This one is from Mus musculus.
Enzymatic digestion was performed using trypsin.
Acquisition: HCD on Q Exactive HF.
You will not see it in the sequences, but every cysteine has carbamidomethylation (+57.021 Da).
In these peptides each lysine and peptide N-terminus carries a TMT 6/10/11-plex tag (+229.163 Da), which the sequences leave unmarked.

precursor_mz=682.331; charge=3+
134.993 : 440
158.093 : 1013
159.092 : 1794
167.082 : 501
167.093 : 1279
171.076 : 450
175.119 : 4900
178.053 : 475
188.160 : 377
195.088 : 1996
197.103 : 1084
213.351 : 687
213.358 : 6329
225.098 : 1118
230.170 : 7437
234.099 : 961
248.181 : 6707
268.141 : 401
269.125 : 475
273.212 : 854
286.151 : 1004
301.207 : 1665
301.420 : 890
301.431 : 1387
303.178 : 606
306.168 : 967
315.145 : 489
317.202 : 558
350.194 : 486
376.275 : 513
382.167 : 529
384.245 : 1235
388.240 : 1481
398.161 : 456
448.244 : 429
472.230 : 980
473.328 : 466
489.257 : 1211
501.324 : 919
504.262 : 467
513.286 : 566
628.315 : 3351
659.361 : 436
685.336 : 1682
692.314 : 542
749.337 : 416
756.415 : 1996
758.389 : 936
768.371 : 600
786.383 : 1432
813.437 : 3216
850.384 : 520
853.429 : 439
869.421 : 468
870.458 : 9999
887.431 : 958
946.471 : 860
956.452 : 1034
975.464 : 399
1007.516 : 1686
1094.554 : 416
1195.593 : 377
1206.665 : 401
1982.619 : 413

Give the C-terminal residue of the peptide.
Arginine, written R.

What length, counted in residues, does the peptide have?
The peptide has 17 residues.

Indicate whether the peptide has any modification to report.
Yes. What should be reported: oxidation on M2.

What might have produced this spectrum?
AM(+15.99)EDGTTSHGGPGLWQR
Probability: 0.99

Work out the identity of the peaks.
870.458 y_8 | 230.170 cleaved tag | 175.119 y_1 | 628.315 b_4-CH4SO | 813.437 y_7 | 756.415 y_6 | 159.092 imm W | 1007.516 y_9 | 685.336 b_5-CH4SO | 301.207 b_1 | 786.383 b_6-CH4SO | 384.245 b_2-CH4SO | 489.257 y_3 | 158.093 y_1-NH3 | 286.151 y_2-NH3 | 472.230 y_3-NH3 | 887.431 b_7-CH4SO | 273.212 a_1 | 303.178 y_2 | 513.286 b_3-CH4SO | 692.314 b_4 | 850.384 b_6 | 269.125 internal GGPG | 504.262 y_9^2 | 853.429 y_8-NH3 | 659.361 y_5 | 448.244 b_2 | 749.337 b_5 | 1094.554 y_10 | 1195.593 y_11

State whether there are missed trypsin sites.
None were missed.

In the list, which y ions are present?
y1, y2, y3, y5, y6, y7, y8, y9, y10 and y11.

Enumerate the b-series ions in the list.
b1, b2, b4, b5 and b6.

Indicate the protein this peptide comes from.
RIKEN cDNA 4933427D14 gene (4933427D14Rik, A0A0N4SUT6), residues 337 to 353.